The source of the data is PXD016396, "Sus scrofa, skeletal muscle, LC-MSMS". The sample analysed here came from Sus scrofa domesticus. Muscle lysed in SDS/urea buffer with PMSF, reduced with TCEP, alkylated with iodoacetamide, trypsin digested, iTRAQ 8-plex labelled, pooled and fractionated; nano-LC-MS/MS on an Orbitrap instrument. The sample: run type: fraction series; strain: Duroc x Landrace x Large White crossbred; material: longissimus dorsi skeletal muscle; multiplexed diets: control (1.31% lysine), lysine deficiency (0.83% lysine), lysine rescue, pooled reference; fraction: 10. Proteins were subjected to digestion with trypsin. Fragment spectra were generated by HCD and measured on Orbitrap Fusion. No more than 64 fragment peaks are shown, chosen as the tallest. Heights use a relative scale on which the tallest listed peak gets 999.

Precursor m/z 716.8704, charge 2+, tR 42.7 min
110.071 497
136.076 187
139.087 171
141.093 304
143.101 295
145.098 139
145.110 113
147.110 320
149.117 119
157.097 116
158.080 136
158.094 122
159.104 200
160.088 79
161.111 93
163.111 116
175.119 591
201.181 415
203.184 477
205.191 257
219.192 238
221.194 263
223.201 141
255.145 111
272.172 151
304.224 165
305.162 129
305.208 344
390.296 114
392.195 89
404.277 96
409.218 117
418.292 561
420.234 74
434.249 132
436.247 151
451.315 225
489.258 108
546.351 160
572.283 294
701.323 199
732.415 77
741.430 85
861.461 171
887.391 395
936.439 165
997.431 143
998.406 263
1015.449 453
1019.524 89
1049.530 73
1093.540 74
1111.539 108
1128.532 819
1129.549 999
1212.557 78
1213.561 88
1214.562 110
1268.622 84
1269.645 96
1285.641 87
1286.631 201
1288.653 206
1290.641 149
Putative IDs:
1. [+304.2054]-IQGEEYSFR | 99%
Calculated mass: 1431.7301 Da
Precursor error: -2.7 ppm
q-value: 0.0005
Termini: one end was not made by the enzyme
Stretches of unproven order: G3-E4
Peaks accounted for: 175.119 y1 | 409.218 y3 | 572.283 y4 | 701.323 y5 | 887.391 y7 | 1015.449 y8 | 418.292 b1 | 546.351 b2 | 732.415 b4 | 861.461 b5 | 1111.539 b7 | 158.094 y1-NH3 | 305.162 y2-NH3 | 392.195 y3-NH3 | 997.431 y8-H2O | 998.406 y8-NH3 | 1093.540 b7-H2O | 390.296 a1 | 136.076 imm(Y)